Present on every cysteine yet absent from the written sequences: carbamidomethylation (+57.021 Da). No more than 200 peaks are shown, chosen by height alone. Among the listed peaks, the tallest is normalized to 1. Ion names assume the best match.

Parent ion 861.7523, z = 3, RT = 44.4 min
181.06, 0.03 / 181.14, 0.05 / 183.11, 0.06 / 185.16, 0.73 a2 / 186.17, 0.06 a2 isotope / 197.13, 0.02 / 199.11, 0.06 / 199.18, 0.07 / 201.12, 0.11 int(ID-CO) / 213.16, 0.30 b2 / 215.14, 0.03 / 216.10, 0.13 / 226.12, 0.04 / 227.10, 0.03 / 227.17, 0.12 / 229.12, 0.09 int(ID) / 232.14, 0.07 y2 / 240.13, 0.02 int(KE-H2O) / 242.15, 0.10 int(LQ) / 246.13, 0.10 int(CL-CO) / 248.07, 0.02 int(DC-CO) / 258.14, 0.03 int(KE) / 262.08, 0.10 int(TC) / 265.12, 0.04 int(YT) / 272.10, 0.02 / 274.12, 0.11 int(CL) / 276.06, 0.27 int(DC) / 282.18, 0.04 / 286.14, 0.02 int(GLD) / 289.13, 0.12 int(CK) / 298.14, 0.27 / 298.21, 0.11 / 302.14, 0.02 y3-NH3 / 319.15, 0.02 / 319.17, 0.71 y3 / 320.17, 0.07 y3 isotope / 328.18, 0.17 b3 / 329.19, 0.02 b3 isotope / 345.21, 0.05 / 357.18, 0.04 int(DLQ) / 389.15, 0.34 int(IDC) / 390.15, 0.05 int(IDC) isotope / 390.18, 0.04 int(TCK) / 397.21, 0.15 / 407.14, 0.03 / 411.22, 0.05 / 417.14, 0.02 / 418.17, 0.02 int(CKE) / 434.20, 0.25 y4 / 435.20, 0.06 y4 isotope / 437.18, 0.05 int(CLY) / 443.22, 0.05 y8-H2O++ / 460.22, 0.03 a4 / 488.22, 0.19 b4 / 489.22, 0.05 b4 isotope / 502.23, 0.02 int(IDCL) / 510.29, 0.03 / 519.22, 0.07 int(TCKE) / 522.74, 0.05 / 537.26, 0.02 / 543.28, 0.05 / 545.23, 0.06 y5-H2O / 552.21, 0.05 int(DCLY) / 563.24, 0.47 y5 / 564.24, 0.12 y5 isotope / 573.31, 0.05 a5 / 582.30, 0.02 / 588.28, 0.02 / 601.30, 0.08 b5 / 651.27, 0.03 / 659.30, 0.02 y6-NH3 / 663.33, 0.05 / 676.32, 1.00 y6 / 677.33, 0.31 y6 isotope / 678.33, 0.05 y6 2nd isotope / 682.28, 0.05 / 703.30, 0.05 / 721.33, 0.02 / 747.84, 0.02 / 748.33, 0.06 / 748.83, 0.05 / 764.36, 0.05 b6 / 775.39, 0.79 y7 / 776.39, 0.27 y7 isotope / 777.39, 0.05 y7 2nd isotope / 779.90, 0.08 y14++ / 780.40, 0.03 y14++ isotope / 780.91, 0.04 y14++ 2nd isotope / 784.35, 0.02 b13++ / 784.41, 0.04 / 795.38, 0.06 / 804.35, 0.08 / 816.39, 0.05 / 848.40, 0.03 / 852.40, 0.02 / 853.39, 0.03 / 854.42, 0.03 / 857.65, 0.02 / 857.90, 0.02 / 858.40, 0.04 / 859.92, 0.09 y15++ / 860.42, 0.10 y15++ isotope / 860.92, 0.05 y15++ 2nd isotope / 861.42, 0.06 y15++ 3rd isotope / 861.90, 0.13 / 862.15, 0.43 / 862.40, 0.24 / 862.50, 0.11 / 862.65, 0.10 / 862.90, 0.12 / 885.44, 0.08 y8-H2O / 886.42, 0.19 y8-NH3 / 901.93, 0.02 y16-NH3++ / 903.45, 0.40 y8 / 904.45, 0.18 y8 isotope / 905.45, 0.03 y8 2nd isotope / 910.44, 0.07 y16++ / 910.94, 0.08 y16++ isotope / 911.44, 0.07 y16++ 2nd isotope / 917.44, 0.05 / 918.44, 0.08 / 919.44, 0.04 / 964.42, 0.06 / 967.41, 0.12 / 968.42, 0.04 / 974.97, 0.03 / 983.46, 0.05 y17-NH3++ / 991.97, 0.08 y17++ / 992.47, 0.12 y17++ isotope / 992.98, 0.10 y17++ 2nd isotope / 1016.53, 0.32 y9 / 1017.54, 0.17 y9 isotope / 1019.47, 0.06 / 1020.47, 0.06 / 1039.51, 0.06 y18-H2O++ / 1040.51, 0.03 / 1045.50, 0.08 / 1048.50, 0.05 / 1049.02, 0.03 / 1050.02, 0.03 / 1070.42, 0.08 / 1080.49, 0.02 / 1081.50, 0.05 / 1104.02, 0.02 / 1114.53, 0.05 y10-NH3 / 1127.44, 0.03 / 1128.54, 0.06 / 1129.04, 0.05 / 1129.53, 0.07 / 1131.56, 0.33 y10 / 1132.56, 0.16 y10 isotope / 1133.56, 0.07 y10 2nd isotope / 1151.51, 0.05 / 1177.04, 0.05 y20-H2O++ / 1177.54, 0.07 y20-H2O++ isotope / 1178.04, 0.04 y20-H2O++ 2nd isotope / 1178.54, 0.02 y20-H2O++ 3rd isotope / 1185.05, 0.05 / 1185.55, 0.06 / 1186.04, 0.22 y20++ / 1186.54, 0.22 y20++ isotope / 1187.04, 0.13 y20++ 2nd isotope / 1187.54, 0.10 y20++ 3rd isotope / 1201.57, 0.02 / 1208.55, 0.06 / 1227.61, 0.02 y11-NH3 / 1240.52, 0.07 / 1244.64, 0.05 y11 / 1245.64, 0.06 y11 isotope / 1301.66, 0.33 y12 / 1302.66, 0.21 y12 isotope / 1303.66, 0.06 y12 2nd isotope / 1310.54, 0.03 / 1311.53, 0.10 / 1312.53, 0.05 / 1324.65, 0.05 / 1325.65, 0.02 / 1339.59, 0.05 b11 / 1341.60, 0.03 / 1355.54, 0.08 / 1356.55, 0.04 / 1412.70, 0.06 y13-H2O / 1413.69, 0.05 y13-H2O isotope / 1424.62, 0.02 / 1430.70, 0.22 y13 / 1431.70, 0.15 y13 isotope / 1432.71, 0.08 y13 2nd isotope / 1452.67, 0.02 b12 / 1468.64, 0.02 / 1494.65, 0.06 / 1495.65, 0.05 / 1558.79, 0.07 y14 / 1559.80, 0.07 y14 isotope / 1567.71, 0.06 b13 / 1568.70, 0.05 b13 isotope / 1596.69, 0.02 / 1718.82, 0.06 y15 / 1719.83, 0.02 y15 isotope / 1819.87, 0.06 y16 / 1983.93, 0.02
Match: VIDCLYTCKEGLDLQVLEDSGR - 99%
Modifications: only the fixed ones
Precursor error: -0.2 ppm
Matched intensity: 71%
Backbone bonds with an ion: 19 of 21
Protein: Calsyntenin-1 (CLSTN1, O94985)
Residues: 554-575
Species: Homo sapiens
Stretches of unproven order: V1-I2, G21-R22

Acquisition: The sample was sourced from Homo sapiens. Sample details: strain: MDA-MB-231; material: conditioned medium (secretome); method: SILAC, Q Exactive. Proteins were digested with trypsin. Spectra were acquired by HCD fragmentation.